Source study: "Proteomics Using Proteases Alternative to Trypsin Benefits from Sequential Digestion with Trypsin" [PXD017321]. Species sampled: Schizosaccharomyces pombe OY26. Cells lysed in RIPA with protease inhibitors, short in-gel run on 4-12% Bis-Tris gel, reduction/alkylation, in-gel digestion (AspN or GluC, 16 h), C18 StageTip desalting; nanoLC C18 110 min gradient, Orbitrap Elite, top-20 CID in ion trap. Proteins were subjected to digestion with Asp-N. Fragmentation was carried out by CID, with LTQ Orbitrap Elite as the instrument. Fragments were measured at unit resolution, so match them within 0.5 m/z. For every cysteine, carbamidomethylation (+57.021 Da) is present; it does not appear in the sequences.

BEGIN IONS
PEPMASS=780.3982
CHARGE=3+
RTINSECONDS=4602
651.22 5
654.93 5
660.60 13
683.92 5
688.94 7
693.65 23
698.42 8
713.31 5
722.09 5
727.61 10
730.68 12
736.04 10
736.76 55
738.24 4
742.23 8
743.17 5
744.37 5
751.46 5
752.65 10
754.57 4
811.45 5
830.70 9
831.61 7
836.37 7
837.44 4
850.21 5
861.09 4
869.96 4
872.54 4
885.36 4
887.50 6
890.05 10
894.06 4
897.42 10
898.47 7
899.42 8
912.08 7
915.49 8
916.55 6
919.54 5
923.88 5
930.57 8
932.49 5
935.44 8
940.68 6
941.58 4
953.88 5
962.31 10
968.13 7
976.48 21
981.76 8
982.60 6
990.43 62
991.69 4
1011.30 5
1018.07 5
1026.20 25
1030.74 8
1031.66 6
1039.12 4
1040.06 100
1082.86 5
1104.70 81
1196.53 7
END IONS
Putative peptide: DATEKRITPMGGFVRYGVVEN
P(correct): 0.99
Modified residues: none
Precursor error: -0.5 ppm
Intensity explained: 31%
Bonds covered: 8 of 20
Stretches of unproven order: D1-E4, K5-T8, P9-M10, G11-F13, Y16-V18, V19-E20
Peak identities: b_18(3+) 660.60, b_19(3+) or b_13-H2O(2+) 693.65, b_20(3+) 736.76, b_14(2+) 752.65, b_15(2+) 830.70, y_7 836.37, y_7 isotope 837.44, b_8-H2O 897.42, b_8 915.49, y_8 935.44, y_17(2+) 962.31, b_18(2+) 990.43, y_11 1196.53